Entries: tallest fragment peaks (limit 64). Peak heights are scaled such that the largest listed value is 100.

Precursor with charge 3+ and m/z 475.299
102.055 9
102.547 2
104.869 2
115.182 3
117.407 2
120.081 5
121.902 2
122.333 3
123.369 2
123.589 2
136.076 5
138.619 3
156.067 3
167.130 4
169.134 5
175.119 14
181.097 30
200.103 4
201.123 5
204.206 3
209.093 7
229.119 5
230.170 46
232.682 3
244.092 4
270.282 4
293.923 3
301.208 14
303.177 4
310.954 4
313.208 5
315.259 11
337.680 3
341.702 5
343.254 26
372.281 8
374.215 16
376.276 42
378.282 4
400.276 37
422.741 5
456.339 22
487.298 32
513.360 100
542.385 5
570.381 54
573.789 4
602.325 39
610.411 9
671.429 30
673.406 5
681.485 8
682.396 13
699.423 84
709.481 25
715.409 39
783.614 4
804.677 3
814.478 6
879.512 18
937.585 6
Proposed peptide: (tmt)-AVLPVLDLAQR
Conf.: firm, 99%
Calculated mass: 1422.8761 Da | Share of listed intensity explained: 48% | Cleavages seen: 10 of 10 | Taxon: Felis catus | Termini: one end was not made by the enzyme | Order not fixed by the main ion series: none
Peak labels: y1 (175.119) | y2 (303.177) | y3 (374.215) | y4 (487.298) | y5 (602.325) | y6 (715.409) | y7 (814.478) | b1 (301.208) | b2 (400.276) | b3 (513.360) | b4 (610.411) | b5 (709.481) | b7 (937.585) | a2 (372.281) | a5 (681.485) | internal-AQ (200.103) | internal-LD-CO (201.123) | internal-LD (229.119) | whole tag (230.170)

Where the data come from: Species of origin: Felis catus. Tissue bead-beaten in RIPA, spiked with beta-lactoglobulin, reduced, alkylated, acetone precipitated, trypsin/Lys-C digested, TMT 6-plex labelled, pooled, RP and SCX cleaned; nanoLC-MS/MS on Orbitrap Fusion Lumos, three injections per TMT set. The peptides come from proteins digested with trypsin. The data come from Orbitrap Fusion Lumos.